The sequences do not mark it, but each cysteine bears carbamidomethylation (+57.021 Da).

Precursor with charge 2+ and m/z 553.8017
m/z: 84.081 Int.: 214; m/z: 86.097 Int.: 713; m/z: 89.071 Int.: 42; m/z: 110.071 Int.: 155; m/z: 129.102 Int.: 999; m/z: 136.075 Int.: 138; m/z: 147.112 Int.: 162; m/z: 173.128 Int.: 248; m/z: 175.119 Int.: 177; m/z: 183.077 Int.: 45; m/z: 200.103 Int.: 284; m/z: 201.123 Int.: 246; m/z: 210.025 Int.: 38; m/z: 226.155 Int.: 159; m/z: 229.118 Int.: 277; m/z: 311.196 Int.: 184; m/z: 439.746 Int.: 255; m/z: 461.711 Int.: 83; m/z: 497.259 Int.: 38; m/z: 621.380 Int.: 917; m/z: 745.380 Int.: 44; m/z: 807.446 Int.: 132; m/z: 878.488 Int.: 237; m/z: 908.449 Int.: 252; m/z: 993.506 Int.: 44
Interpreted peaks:
175.12  y1 +R
621.38  y5
311.20  y5²⁺
807.45  y7 +GE
878.49  y8 +A
439.75  y8²⁺
993.51  y9 +D
497.26  y9²⁺
229.12  b2 +LD
201.12  a2
86.10  imm L/I
110.07  imm H
Best match: LDAGEPHVIR - 99%
Mods: none
Molecular formula: C48H79N15O15
Calculated monoisotopic mass: 1105.5880 Da
Precursor error: +0.8 ppm
Bond coverage: 5 of 9
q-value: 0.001
From protein: Glutamate--tRNA ligase (gltX, Q88LF6)
Position in protein: 146-155
Species: Pseudomonas putida
Residues the ladder does not order: G4-E5, P6-I9

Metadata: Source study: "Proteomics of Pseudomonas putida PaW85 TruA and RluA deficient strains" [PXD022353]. The material is from Pseudomonas putida KT2440. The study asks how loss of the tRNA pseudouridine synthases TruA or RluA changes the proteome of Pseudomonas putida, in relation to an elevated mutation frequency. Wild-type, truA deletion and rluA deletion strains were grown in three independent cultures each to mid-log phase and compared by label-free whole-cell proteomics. Experimental condition: strain: PaW85 (KT2440 isogenic); material: whole cells; genotype: truA deletion; medium: M9 glucose + casamino acids; time: mid-log phase. The protein sample was treated with trypsin for digestion. The data come from LTQ Orbitrap XL.